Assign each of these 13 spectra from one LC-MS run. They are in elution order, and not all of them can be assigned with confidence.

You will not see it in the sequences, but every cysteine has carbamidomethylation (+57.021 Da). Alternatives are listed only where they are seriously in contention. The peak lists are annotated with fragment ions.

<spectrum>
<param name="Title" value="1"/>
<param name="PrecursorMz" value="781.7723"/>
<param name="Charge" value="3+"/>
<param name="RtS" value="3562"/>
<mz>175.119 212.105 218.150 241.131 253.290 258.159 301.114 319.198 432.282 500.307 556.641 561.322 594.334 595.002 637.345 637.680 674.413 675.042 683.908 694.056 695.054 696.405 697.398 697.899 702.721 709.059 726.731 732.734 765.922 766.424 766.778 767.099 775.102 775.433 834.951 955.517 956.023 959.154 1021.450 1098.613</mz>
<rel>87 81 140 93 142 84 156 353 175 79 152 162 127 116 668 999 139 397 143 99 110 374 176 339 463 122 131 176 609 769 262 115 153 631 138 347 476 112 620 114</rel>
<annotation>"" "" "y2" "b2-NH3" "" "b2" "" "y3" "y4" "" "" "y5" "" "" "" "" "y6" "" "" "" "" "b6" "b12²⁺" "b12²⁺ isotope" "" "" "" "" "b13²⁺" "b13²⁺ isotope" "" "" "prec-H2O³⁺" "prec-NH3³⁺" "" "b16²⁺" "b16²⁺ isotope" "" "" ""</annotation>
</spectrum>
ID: TRLPLDRETTPIHHLEITAK isolated at M+2 [probable, 90%]
Molecular formula: C103H173N31O31 | Precursor neutral mass: 2342.295 Da (M+2 peak)

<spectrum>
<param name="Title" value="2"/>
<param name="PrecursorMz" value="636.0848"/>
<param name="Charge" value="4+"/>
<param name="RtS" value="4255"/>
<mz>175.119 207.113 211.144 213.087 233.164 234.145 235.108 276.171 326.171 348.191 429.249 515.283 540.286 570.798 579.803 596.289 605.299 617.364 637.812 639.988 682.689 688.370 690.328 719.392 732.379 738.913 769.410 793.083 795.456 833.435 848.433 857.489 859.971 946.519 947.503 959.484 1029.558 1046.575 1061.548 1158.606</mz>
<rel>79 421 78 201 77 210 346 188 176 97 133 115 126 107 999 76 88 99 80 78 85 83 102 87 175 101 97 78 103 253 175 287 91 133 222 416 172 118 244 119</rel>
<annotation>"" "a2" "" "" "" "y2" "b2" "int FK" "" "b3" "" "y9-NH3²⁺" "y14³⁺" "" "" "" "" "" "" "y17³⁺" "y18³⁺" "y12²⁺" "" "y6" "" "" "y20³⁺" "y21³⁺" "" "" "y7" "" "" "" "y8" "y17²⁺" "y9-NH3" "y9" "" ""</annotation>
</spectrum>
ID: YAIFKPSDDKTEVVVEEKVESK isolated at M+1 [confident, 99%]
Molecular formula: C114H182N26O39 | Protein match: ADF-H domain-containing protein (NEMVEDRAFT_v1g204136, A7RYT0) | Precursor neutral mass: 2540.310 Da (M+1 peak)

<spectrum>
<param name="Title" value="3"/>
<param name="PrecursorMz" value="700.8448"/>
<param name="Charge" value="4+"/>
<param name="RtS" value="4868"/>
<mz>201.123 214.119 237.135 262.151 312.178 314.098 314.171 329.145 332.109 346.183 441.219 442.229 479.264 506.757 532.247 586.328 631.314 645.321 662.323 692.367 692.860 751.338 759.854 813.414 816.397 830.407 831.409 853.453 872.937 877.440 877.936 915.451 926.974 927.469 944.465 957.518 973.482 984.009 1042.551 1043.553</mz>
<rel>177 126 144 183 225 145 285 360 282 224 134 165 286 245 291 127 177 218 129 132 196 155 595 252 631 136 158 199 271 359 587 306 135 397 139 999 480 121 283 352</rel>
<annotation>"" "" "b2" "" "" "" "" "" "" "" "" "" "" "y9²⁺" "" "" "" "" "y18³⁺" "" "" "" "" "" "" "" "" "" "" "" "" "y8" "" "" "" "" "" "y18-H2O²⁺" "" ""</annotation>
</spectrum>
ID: VHVEFSDEKDSITLEGPPEQVESAR isolated at M+2 [possible, 55%]
Precursor neutral mass: 2799.350 Da (M+2 peak)

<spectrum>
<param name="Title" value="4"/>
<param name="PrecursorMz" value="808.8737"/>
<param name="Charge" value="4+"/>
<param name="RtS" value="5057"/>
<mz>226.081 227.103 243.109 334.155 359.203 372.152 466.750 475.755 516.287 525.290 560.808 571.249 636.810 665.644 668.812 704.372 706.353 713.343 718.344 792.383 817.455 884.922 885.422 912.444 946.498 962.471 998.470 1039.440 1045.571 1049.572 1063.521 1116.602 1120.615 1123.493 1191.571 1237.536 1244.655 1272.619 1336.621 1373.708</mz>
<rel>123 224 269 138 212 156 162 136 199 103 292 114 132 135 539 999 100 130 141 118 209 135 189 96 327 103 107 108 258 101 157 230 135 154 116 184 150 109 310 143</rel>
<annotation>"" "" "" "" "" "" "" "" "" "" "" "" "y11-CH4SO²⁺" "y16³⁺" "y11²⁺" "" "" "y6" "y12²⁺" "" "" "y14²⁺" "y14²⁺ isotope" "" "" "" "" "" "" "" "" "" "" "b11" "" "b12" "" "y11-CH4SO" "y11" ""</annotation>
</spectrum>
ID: TPPKPEDDGGENPEWFVPEM(ox)HLSNYTTK isolated at M+1 [possible, 60%]
Precursor neutral mass: 3231.466 Da (M+1 peak)

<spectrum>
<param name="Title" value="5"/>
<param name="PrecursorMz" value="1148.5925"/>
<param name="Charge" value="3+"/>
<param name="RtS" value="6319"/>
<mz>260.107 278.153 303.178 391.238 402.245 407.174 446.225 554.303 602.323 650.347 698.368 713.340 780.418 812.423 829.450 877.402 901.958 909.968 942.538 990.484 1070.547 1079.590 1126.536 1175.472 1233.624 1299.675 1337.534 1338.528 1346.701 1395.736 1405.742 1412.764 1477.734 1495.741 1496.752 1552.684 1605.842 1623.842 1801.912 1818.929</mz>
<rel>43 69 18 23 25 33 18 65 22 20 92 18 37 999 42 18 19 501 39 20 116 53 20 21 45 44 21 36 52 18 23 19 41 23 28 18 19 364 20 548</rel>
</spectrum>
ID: none found
Precursor neutral mass: 3442.756 Da

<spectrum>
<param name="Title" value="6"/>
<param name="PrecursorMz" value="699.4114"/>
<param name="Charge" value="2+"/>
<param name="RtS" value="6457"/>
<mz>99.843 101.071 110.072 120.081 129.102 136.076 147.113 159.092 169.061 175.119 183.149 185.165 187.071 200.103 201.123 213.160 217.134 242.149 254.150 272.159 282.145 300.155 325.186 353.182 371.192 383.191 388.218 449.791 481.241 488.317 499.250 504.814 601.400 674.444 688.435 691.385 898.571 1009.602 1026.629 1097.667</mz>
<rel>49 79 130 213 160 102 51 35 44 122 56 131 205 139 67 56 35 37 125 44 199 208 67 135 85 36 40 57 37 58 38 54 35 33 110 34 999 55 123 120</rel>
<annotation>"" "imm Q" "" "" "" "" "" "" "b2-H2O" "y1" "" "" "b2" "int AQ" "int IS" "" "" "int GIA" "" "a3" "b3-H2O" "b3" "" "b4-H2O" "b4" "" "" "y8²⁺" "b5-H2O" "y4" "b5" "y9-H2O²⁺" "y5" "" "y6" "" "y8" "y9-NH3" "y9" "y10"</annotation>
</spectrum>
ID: EGIAQPISLSLLR isolated at M+1 [confident, 99%]
Molecular formula: C62H109N17O19 | Protein match: Glutathione synthetase (NEMVEDRAFT_v1g130991, A7STC4) | Precursor neutral mass: 1396.808 Da (M+1 peak)

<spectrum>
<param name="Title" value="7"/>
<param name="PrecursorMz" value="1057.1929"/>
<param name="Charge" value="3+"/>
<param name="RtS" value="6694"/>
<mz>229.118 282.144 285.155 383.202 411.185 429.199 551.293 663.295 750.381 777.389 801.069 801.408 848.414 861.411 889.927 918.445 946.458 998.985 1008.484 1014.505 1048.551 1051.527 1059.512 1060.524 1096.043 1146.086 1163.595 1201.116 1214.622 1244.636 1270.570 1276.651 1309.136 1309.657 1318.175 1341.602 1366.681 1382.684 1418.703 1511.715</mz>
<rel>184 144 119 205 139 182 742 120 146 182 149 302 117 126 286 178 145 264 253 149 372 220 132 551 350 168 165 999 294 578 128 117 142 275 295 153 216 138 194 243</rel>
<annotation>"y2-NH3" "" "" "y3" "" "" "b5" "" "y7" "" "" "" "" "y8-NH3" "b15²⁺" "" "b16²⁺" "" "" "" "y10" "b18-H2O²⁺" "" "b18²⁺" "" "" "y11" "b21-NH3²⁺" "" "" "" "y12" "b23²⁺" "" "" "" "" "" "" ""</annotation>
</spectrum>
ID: LVSHNASVYRPFYEDILDGLQAQPAHVQ isolated at M+2 [probable, 85%]
Molecular formula: C143H215N39O43 | Protein match: T-complex protein 11-like protein 1 (NEMVEDRAFT_v1g241427, A7RXT1) | Precursor neutral mass: 3168.557 Da (M+2 peak)

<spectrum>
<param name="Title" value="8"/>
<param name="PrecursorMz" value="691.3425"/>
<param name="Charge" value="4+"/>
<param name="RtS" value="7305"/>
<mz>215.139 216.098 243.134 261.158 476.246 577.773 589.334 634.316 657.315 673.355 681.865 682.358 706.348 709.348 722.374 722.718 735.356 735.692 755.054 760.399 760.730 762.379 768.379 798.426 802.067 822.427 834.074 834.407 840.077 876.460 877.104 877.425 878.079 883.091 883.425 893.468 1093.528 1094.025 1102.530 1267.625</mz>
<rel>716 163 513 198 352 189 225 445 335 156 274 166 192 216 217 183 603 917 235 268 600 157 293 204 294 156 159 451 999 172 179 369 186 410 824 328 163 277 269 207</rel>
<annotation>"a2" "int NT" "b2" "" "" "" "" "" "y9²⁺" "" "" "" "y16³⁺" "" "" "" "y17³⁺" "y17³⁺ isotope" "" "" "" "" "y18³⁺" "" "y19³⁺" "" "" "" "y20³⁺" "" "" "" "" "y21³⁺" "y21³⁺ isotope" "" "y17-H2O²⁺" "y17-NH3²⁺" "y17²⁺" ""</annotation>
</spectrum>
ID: IENTVSYILGELDEREREEFYR isolated at M+2 [possible, 60%]
Precursor neutral mass: 2761.341 Da (M+2 peak)

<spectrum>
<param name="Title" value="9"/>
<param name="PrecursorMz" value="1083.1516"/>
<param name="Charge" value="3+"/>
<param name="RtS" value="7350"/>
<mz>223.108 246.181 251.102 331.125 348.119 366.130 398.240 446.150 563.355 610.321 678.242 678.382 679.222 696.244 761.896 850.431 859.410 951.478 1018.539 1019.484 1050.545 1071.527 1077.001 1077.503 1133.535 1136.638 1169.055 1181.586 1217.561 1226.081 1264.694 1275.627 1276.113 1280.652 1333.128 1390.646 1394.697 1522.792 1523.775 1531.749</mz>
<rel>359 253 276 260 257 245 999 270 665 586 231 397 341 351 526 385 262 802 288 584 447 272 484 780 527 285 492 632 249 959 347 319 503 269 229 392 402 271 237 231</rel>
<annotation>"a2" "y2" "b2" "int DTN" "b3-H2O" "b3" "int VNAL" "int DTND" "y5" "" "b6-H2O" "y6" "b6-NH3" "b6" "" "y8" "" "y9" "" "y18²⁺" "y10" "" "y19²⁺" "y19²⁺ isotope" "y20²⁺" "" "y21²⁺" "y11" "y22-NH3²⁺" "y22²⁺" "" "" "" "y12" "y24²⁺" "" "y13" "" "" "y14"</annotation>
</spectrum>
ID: YSDTNDVNALDACFQHNVMVTGDDFGLVK isolated at M+2 [likely, 80%] / YSDTNDVN(deam)ALDACFQHNVMVTGDDFGLVK isolated at M+1 [unlikely, 10%] / YSDTN(deam)DVNALDACFQHNVMVTGDDFGLVK isolated at M+1 [unlikely, 10%]
Protein match: Echinoderm microtubule-associated protein-like 6 (NEMVEDRAFT_v1g83511, A7RIZ6) | Precursor neutral mass: 3246.433 Da (M+2 peak)

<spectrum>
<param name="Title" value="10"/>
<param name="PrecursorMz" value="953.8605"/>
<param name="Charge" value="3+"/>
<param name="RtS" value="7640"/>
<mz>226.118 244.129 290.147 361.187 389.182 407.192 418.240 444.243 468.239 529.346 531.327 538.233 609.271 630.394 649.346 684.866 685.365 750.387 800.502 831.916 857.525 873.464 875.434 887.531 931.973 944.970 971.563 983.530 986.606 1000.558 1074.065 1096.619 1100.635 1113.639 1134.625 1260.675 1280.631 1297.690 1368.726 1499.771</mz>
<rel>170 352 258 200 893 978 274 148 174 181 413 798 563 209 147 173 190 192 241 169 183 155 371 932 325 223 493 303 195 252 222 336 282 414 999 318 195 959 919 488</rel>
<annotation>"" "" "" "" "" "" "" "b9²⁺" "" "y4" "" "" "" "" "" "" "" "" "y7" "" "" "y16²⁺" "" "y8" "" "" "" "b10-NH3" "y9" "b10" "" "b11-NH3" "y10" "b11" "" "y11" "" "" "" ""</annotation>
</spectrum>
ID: QGSPPHVIAILPLSSTCNVSSALQLLR isolated at M+1 [probable, 90%]
Molecular formula: C125H212N36O38S | Protein match: Pre-rRNA-processing protein TSR1 homolog (NEMVEDRAFT_v1g170367, A7SGF5) | Precursor neutral mass: 2858.560 Da (M+1 peak)

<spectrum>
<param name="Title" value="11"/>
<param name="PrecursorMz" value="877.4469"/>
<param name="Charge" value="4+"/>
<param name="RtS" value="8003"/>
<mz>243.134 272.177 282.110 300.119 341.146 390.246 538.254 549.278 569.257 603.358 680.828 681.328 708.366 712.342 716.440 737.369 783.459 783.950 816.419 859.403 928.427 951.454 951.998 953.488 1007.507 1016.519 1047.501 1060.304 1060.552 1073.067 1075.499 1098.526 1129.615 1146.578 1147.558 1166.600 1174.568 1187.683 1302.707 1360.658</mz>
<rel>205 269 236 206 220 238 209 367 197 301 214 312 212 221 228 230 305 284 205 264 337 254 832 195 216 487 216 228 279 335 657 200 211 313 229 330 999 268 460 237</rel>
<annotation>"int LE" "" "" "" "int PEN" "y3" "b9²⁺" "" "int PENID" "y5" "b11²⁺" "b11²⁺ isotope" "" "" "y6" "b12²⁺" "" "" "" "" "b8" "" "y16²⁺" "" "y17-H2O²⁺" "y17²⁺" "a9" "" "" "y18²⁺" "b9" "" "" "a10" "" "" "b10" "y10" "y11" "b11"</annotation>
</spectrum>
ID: YFRPSGGYFVWLEFPENIDTQELLNVSKR isolated at M+2 [probable, 90%]
Molecular formula: C164H238N40O46 | Precursor neutral mass: 3505.758 Da (M+2 peak)

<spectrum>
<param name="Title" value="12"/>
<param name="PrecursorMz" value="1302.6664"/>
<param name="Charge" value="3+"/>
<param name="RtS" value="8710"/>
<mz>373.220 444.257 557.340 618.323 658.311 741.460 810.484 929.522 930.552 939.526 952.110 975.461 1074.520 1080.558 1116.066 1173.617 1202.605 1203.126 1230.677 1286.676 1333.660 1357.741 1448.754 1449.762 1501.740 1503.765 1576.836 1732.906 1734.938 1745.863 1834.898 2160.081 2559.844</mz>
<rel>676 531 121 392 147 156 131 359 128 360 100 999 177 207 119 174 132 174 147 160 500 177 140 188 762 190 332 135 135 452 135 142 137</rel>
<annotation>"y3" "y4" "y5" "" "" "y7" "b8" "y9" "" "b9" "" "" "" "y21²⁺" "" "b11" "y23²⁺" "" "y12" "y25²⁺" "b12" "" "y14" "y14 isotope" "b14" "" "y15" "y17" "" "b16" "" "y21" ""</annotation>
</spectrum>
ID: RVIEAAGLEFSCPAPFPTTQGVQSMTSLGMALLAPTR isolated at M+1 [probable, 90%]
Molecular formula: C171H278N46O52S3 | Protein match: Trifunctional purine biosynthetic protein adenosine-3 (NEMVEDRAFT_v1g114087, A7SD96) | Precursor neutral mass: 3904.977 Da (M+1 peak)

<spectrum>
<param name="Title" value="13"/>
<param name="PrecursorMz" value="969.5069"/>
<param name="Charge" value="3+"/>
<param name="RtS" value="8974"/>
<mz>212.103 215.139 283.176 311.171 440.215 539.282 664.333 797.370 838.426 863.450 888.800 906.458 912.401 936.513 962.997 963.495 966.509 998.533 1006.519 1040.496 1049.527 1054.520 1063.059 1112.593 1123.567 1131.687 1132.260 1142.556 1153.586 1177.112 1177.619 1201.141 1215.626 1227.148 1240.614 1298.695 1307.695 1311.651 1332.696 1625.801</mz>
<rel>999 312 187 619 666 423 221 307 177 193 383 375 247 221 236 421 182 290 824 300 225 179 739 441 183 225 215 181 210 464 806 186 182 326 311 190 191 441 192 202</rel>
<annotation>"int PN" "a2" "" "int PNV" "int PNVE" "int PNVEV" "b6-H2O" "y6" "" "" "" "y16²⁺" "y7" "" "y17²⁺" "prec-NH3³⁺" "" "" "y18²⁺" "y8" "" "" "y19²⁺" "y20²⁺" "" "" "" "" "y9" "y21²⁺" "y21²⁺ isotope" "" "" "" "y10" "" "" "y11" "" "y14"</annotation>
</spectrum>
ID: ELPNVEVLSLSVNSIASLKDFAFCPR isolated at M+1 [probable, 90%] / ELPN(deam)VEVLSLSVNSIASLKDFAFCPR [unlikely, 5%]
Molecular formula: C130H209N33O40S | Protein match: Uncharacterized protein (NEMVEDRAFT_v1g236584, A7RRY6) | Precursor neutral mass: 2905.499 Da (M+1 peak)

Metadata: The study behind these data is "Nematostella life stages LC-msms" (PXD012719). Material from Nematostella vectensis was analysed. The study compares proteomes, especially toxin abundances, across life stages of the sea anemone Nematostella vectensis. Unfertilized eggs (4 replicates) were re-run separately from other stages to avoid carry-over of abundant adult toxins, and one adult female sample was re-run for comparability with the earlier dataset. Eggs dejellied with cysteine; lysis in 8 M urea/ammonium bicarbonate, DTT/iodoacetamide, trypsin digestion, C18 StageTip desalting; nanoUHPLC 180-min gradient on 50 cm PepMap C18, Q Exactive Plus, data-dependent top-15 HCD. Proteolytic enzyme: trypsin. Fragmented by HCD.